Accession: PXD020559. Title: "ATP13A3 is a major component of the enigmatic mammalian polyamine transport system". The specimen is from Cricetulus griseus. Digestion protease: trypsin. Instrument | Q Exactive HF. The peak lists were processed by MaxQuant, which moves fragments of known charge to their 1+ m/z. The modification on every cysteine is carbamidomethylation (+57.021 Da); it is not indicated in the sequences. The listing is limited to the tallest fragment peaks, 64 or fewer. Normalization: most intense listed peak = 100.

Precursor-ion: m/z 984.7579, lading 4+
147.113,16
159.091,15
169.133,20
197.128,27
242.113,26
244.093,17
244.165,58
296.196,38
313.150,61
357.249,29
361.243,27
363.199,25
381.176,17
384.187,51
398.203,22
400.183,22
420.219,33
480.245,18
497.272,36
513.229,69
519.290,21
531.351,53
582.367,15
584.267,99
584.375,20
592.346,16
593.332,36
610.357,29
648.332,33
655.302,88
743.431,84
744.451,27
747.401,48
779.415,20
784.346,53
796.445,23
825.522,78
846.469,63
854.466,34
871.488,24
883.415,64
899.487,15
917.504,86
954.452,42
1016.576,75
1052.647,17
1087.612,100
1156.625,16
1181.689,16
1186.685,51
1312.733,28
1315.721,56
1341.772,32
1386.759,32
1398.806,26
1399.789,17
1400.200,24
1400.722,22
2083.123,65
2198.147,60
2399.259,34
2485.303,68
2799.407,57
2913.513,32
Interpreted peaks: 147.113 (y1) | 361.243 (y3) | 531.351 (y5) | 743.431 (y7) | 871.488 (y8) | 1341.772 (y12) | 1398.806 (y13) | 2083.123 (y19) | 2198.147 (y20) | 2485.303 (y23) | 2799.407 (y26) | 1400.200 (y26^2+) | 398.203 (b4) | 497.272 (b5) | 610.357 (b6) | 854.466 (y8-NH3) | 381.176 (b4-NH3) | 480.245 (b5-NH3) | 592.346 (b6-H2O) | 593.332 (b6-NH3) | 779.415 (b7-NH3) | 296.196 (PVV internal) | 159.091 (imm(W))
Best hit: NSPVVLWLNGGPGCSSLDGFLTEHGPFLIQPDGITLK
Probability correct: 0.90
Also possible: none in contention
Mods: only the fixed ones
Precursor error: +2.5 ppm
Explained intensity: 32%
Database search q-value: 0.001